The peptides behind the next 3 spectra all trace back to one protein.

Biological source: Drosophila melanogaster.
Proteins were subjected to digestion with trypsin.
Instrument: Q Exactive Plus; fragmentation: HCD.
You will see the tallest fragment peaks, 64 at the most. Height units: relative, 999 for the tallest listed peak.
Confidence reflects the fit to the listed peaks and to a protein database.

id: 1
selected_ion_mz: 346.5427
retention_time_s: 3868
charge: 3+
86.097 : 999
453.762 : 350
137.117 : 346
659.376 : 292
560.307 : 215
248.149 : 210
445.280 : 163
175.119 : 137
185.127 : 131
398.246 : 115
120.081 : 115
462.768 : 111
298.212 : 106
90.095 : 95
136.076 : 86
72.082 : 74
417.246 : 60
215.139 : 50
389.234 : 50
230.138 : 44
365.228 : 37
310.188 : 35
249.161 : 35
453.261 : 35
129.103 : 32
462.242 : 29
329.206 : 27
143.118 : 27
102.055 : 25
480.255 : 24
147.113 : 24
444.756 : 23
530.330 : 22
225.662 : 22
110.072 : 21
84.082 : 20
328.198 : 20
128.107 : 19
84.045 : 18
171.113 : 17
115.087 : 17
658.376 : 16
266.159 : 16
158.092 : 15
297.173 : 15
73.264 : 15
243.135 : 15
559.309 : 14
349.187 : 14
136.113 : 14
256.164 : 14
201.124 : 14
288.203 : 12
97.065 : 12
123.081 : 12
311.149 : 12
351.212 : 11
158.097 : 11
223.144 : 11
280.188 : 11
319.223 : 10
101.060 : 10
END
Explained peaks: 86.097: imm(L/I), 453.762: y7-H2O^2, 659.376: y5, 560.307: y4, 248.149: internal EK[Label:13C(6)15N(2)]-H2O, 445.280: y3, 185.127: y1, 398.246: y6^2, 120.081: imm(F), 462.768: y7^2, 298.212: y2, 72.082: imm(V), 215.139: a2, 365.228: internal EK[Label:13C(6)15N(2)]V, 102.055: imm(E), 480.255: internal EK[Label:13C(6)15N(2)]VD, 84.045: imm(E-H2O), 266.159: internal EK[Label:13C(6)15N(2)], 297.173: b5^2, 243.135: b2, 351.212: internal K[Label:13C(6)15N(2)]VD, 223.144: y3^2
Proposed sequence: LEK[Label:13C(6)15N(2)]VDFLR[Label:13C(6)15N(4)]
Assignment confidence: confident, 99%
Other possibilities: n/a

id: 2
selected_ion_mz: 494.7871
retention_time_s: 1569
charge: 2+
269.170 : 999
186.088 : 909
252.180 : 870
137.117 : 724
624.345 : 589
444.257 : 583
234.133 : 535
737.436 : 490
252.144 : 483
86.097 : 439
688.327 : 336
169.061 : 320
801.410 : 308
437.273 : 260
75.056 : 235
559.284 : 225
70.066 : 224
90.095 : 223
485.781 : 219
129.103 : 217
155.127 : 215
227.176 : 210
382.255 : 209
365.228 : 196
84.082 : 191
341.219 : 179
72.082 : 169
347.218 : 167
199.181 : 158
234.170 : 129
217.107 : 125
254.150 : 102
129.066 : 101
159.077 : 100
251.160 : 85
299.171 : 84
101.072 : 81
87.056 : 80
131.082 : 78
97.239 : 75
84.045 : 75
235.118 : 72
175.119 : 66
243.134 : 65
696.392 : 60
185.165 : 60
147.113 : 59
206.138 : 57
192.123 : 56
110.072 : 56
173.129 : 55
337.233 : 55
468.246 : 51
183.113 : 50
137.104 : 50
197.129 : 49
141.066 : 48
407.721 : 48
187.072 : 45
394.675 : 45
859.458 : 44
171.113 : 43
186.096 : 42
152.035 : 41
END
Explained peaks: 252.180: y2, 137.117: y1-H2O, 624.345: y6, 234.133: b2-H2O, 737.436: y7, 252.144: b2, 86.097: imm(L/I), 437.273: y8^2, 70.066: imm(P), 485.781: prec-H2O^2, 155.127: y1, 365.228: b3, 72.082: imm(V), 347.218: b3-H2O, 234.170: y2-H2O, 84.045: imm(E-H2O), 235.118: b2-NH3, 337.233: a3
Proposed sequence: DK[Label:13C(6)15N(2)]LGESVPK[Label:13C(6)15N(2)]
Assignment confidence: confident, 99%
Other possibilities: n/a

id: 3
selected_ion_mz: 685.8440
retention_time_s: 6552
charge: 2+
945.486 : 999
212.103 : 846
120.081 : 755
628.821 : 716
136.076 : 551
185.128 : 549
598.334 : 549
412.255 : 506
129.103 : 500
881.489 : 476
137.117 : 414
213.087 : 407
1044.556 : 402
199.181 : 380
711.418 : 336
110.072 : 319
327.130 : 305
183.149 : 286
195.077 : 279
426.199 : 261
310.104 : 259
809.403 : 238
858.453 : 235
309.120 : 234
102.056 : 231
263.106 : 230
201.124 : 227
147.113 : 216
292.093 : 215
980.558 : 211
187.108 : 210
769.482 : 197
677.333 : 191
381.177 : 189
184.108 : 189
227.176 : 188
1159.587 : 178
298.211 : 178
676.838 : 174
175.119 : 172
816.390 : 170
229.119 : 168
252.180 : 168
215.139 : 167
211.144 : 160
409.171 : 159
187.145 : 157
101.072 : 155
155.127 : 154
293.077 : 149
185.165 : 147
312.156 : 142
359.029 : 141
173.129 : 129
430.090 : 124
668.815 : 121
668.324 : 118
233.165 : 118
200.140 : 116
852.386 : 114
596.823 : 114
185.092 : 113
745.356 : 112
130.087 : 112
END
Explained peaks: 945.486: y7, 212.103: b2, 628.821: y10^2, 185.128: y1, 598.334: y4, 412.255: y3, 881.489: y7-CH4SO, 213.087: internal PD, 1044.556: y8, 711.418: y5, 327.130: b3, 195.077: b2-NH3, 426.199: b4, 310.104: b3-NH3, 858.453: y6, 309.120: b3-H2O, 980.558: y8-CH4SO, 187.108: internal VS, 677.333: prec-NH3^2, 184.108: a2, 1159.587: y9, 298.211: y2, 676.838: prec-H2O^2, 409.171: b4-NH3, 312.156: internal PDV, 596.823: y10-CH4SO^2, 185.092: internal PD-CO
Proposed sequence: NPDVSM[Oxidation]LWNIR[Label:13C(6)15N(4)]
Assignment confidence: confident, 99%
Other possibilities: n/a

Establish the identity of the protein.
Geranylgeranyl transferase type-2 subunit alpha (RabGGTa, Q9VN77).

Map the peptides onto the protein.
NPDVSMLWNIR (59-69), LEKVDFLR (430-437), DKLGESVPK (498-506).

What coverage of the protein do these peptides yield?
Of the 515 residues in the protein, the peptides cover 28, or 5%.